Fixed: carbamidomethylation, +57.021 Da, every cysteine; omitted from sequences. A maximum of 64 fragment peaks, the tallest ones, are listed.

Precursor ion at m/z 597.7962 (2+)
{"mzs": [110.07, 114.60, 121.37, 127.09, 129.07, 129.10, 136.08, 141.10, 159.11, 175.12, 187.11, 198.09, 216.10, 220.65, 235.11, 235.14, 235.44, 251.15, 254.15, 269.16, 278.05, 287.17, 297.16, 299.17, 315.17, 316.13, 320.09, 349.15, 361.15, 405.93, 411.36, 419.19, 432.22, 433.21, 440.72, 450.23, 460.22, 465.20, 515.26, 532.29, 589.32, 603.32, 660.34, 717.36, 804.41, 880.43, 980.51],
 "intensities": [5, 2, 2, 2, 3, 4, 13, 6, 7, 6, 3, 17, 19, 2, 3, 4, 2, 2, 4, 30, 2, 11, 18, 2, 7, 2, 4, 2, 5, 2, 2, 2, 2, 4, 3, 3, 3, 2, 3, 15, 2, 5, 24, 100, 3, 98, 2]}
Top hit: AGSVYGGAGGSGVR
Certainty: confident, 99%
PTMs: none | Molecular formula: C49H79N17O18 | Calculated monoisotopic mass: 1193.5789 Da | Matched intensity: 77% | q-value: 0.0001 | Precursor neutral mass: 1193.578 Da | Order not shown by the fragments: A1-G2, G9-V13
Ions assigned: y9 717.36, y10 880.43, y8 660.34, b3 216.10, b4-H2O 297.16, b3-H2O 198.09, y6 532.29, imm(Y) 136.08, a4 287.17, b4 315.17, int. SV-CO 159.11, y1 175.12, y7 603.32, y10^2 440.72, b5-H2O 460.22, b2 129.07, y6-NH3 515.26, int. SV 187.11, int. YGGA 349.15

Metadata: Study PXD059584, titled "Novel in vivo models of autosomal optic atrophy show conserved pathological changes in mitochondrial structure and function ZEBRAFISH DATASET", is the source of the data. The sample was obtained from Danio rerio. The proteins underwent trypsin digestion. Instrument = Q Exactive. Where isotope peaks gave a fragment's charge, it was converted to its singly charged m/z.